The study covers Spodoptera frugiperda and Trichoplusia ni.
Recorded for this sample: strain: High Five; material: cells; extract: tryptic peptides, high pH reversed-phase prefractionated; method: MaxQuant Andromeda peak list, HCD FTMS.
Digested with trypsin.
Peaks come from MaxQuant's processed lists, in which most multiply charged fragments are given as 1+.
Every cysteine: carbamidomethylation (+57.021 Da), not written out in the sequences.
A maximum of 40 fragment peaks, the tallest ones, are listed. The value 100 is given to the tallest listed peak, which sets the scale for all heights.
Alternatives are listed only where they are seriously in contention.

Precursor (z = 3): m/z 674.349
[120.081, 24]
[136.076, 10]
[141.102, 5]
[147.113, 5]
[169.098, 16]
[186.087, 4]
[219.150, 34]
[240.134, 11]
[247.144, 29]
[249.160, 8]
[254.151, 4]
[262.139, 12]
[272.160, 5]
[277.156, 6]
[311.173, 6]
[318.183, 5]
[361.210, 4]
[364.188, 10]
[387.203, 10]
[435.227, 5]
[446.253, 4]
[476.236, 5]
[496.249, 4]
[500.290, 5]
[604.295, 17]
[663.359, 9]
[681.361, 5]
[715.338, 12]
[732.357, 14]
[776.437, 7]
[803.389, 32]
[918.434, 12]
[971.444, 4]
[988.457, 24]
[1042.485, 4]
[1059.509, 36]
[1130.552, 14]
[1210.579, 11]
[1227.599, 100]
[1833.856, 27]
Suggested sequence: VFASIYLPAAANAQQDVDK - near certain
Mods: none | Molecular formula: C91H141N23O29 | Monoisotopic mass: 2020.0266 Da | Intensity explained: 92%
Annotation:
* 147.113 = y1
* 262.139 = y2
* 361.210 = y3
* 476.236 = y4
* 604.295 = y5
* 732.357 = y6
* 803.389 = y7
* 988.457 = y9
* 1059.509 = y10
* 1130.552 = y11
* 1227.599 = y12
* 247.144 = b2
* 318.183 = b3
* 681.361 = b6
* 715.338 = y6-17
* 971.444 = y9-17
* 1042.485 = y10-17
* 1210.579 = y12-17
* 387.203 = b4-18
* 500.290 = b5-18
* 663.359 = b6-18
* 776.437 = b7-18
* 219.150 = a2
* 141.102 = int. PA-28
* 169.098 = int. PA
* 186.087 = int. AN
* 240.134 = int. PAA
* 249.160 = int. IY-28
* 254.151 = int. ASI-18
* 272.160 = int. ASI
* 277.156 = int. IY
* 311.173 = int. PAAA
* 364.188 = int. SIY
* 435.227 = int. ASIY
* 496.249 = int. PAAANA
* 120.081 = F immonium
* 136.076 = Y immonium